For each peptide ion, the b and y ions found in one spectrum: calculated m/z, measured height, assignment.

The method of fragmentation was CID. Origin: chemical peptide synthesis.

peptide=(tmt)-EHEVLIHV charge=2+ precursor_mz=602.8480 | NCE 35
255.1452 28 y2
359.2128 2 b1
362.6950 10 b4++
368.2292 7 y3
419.2370 27 b5++
475.7791 11 b6++
481.3133 5 y4
496.2717 2 b2
544.3085 100 b7++
580.3817 9 y5
625.3143 8 b3
724.3827 13 b4
837.4668 31 b5
846.4832 2 y7
950.5508 90 b6

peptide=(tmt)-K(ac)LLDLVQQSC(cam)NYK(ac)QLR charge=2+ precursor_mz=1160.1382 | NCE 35
400.2757 25 b1
416.2616 3 y3
513.3598 21 b2
586.3671 6 y4
626.4438 19 b3
741.4708 100 b4
749.4304 6 y5
854.5549 42 b5
863.4734 7 y6
867.4583 1 b12++
952.5111 2 b13++
953.6233 44 b6
1023.5040 11 y7
1081.6819 22 b7
1110.5360 31 y8
1209.7405 16 b8
1238.5946 24 y9
1296.7725 5 b9
1366.6532 49 y10
1456.8031 2 b10
1465.7217 27 y11
1570.8461 4 b11
1578.8057 57 y12
1693.8326 20 y13
1733.9094 5 b12
1806.9167 13 y14
1904.0149 5 b13
1920.0007 12 y15

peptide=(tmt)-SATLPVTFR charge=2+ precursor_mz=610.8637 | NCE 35
175.1190 20 y1
261.6554 2 y4++
317.2022 36 b1
322.1874 11 y2
388.2393 52 b2
417.2476 5 y7++
423.2350 11 y3
489.2870 66 b3
522.3035 9 y4
619.3562 68 y5
699.4238 16 b5
732.4403 41 y6
798.4922 100 b6
833.4880 70 y7
899.5400 64 b7
904.5251 64 y8
1046.6084 48 b8

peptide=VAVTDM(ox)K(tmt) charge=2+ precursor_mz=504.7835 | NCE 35
171.1128 8 b2
270.1812 10 b3
370.1965 31 y4++
371.2289 13 b4
376.2757 30 y1
419.7307 100 y5++
455.2493 15 y6++
486.2558 35 b5
523.3112 30 y2
633.2913 7 b6
638.3381 39 y3
739.3857 66 y4
838.4542 7 y5

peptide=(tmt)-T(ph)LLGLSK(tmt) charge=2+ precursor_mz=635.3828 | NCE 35
376.2757 29 y1
411.1842 40 b1
463.3078 65 y2
524.2683 17 b2
576.3918 27 y3
637.3524 1 b3
694.3738 14 b4
746.4974 61 y5
807.4579 22 b5
859.5814 100 y6
894.4899 3 b6

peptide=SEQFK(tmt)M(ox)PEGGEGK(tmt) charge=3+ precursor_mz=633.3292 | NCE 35
217.0819 1 b2
345.1405 2 b3
376.2757 15 y1
403.2163 1 y6++
425.2370 5 b5++
433.2972 29 y2
451.7427 23 y7++
492.2089 2 b4
498.7547 17 b6++
525.2604 14 y8++
547.2811 6 b7++
562.3398 10 y3
611.8024 100 b8++
619.3613 21 y4
668.8239 5 b10++
676.3827 16 y5
703.8893 6 y9++
733.3452 8 b11++
761.8559 2 b12++
777.4235 6 y10++
805.4253 2 y6
841.4528 1 y11++
849.4668 7 b5
902.4781 14 y7
996.5022 7 b6
1049.5134 1 y8
1093.5549 1 b7

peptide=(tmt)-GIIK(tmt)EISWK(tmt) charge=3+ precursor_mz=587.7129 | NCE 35
287.1917 9 b1
376.2757 31 y1
400.2757 16 b2
435.8125 19 b4++
500.3338 100 b5++
513.3598 9 b3
556.8758 66 b6++
562.3550 28 y2
600.3918 28 b7++
624.8895 16 y6++
649.3871 66 y3
681.4315 25 y7++
693.4315 22 b8++
737.9735 16 y8++
762.4711 31 y4
891.5137 9 y5
999.6603 3 b5

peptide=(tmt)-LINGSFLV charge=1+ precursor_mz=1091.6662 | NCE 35
343.2543 5 b1
456.3383 13 b2
570.3813 14 b3
627.4027 10 b4
636.3351 1 y6
714.4348 27 b5
749.4192 3 y7
861.5032 64 b6
974.5872 100 b7

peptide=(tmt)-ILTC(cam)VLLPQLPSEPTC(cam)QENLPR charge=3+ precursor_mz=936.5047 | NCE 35
272.1717 4 y2
343.2543 1 b1
385.2558 2 y3
456.3383 2 b2
499.2987 2 y4
622.2904 1 y10++
628.3413 2 y5
714.3328 26 y12++
756.3999 3 y6
770.8749 8 y13++
816.4851 16 b5
834.9041 1 y14++
883.4305 60 y15++
916.4305 4 y7
929.5692 3 b6
996.5146 2 y17++
1017.4782 1 y8
1042.6532 100 b7
1046.0488 2 y18++
1114.5310 26 y9
1126.0641 2 y19++
1139.7059 1 b8
1243.5736 3 y10
1267.7645 8 b9
1330.6056 1 y11
1380.8486 19 b10
1427.6583 38 y12
1540.7424 2 y13
1693.9760 3 b13
1765.8538 6 y15

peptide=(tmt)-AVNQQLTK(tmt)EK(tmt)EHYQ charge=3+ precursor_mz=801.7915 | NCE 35
301.2073 29 b1
310.1397 6 y2
400.2757 19 b2
447.1987 19 y3
467.2532 6 y5++
514.3187 16 b3
531.7745 3 y6++
576.2413 6 y4
642.3773 19 b4
671.4164 42 b8++
710.4034 23 y7++
735.9377 45 b9++
760.9273 32 y8++
770.4358 55 b5
817.4693 13 y9++
881.4986 13 y10++
883.5199 19 b6
914.5666 35 b10++
933.4991 35 y5
945.5279 16 y11++
979.0879 100 b11++
984.5676 16 b7
1002.5494 48 y12++
1047.6173 26 b12++
1052.0836 61 y13++
1062.5417 19 y6
1129.1490 6 b13++
1341.8254 3 b8
1419.7997 3 y7
1470.8680 6 b9
1520.8473 6 y8

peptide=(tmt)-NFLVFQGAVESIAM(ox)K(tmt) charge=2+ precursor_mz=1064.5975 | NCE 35
344.2131 17 b1
376.2757 26 y1
491.2816 34 b2
523.3112 3 y2
547.3099 3 y8++
575.8206 3 y9++
594.3483 20 y3
604.3656 67 b3
703.4340 100 b4
707.4323 12 y4
713.3841 7 y11++
794.4644 29 y5
819.4603 11 y13++
850.5024 57 b5
892.9946 10 y14++
923.5070 40 y6
978.5610 53 b6
1022.5754 54 y7
1035.5825 83 b7
1093.6124 21 y8
1106.6196 40 b8
1150.6339 40 y9
1205.6880 44 b9
1278.6925 27 y10
1334.7306 48 b10
1421.7626 30 b11
1425.7609 65 y11
1524.8293 27 y12
1534.8467 9 b12
1605.8838 12 b13
1637.9135 9 y13
1752.9192 6 b14
1784.9818 9 y14

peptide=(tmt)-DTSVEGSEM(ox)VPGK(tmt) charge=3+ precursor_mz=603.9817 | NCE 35
265.6786 17 y3++
315.2128 3 y4++
345.1971 4 b1
376.2757 19 y1
388.7305 2 y5++
433.2972 10 y2
446.2448 7 b2
496.7679 2 y7++
525.2786 3 y8++
530.3500 100 y3
533.2769 19 b3
589.7999 12 y9++
629.4184 6 y4
632.3453 20 b4
639.3340 3 y10++
682.8501 2 y11++
733.3739 6 y12++
761.3879 6 b5
776.4538 2 y5
818.4093 7 b6
905.4964 2 y6
1034.4840 2 b8
1049.5498 2 y8
1181.5194 4 b9
1280.5878 10 b10